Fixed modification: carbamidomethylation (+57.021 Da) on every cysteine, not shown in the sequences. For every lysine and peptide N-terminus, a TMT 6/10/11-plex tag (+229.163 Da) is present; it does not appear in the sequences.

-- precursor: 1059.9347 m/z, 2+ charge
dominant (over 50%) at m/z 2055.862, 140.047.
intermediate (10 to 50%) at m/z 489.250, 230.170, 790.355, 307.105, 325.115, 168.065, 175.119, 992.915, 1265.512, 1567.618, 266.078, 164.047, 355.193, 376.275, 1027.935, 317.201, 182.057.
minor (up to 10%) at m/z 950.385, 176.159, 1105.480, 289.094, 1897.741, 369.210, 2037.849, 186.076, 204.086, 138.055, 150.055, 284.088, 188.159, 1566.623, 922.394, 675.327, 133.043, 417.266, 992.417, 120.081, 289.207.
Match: SGDWDCPSCGNM(ox)NFAR, 70% / SGDWDCP(ox)SCGNMNFAR, 15%
Source protein: Uncharacterized protein (NEMVEDRAFT_v1g237806, A7RF99)
Protein positions: 353-368
Protein's organism: Nematostella vectensis
Precursor neutral mass: 2117.855 Da
Annotated peaks, assuming the first: 120.08 = immonium F | 133.04 = immonium C(cam) | 175.12 = y1 | 230.17 = cleaved tag | 289.21 = a1 | 317.20 = b1 | 489.25 = b3 | 675.33 = b4 | 790.36 = b5 | 922.39 = a6 | 950.39 = b6 | 1027.94 = p-CH4SO^2 | 1105.48 = y10-CH4SO | 1265.51 = y11-CH4SO | 1566.62 = y13-CH4SO

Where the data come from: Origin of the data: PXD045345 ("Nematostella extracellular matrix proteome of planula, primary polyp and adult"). The specimen is from Nematostella vectensis. The sample: material: decellularized mesoglea (extracellular matrix). The peptides come from proteins digested with trypsin. Spectrometer: Q Exactive.